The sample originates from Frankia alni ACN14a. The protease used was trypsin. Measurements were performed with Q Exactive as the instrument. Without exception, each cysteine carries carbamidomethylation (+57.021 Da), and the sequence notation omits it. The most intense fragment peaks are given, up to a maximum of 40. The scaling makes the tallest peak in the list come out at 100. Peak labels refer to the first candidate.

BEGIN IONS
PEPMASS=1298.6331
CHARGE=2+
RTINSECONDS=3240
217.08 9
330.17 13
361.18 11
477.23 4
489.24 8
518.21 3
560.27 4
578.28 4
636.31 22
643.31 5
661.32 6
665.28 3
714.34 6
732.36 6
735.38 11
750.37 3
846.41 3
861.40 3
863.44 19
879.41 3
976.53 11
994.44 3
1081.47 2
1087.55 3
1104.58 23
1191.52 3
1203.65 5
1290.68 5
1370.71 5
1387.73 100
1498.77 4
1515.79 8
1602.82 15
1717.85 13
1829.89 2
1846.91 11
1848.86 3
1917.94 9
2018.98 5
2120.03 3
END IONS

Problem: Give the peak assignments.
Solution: 217.08 b2; 330.17 b3; 361.18 y3; 477.23 b4; 489.24 y4; 560.27 b5-H2O; 578.28 b5; 636.31 y5; 661.32 b6-H2O; 732.36 b7-H2O; 735.38 y6; 750.37 b7; 846.41 y7-NH3; 861.40 b8-H2O; 863.44 y7; 879.41 b8; 976.53 y8; 994.44 b9; 1081.47 b10; 1087.55 y9-NH3; 1104.58 y9; 1191.52 b11-H2O; 1203.65 y10; 1290.68 y11; 1370.71 y12-NH3; 1387.73 y12; 1498.77 y13-NH3; 1515.79 y13; 1602.82 y14; 1717.85 y15; 1846.91 y16; 1917.94 y17; 2018.98 y18; 2120.03 y19

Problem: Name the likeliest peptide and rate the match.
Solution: SEIFTTAEDSQPSVQIQVFQGER - firm, 99%

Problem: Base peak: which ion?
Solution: Peak at m/z 1387.73, assigned y12: the last 12 residues (PSVQIQVFQGER), charge 1+.

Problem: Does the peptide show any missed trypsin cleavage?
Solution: None.

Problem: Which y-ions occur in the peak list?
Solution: y3, y4, y5, y6, y7, y8, y9, y10, y11, y12, y13, y14, y15, y16, y17, y18 and y19.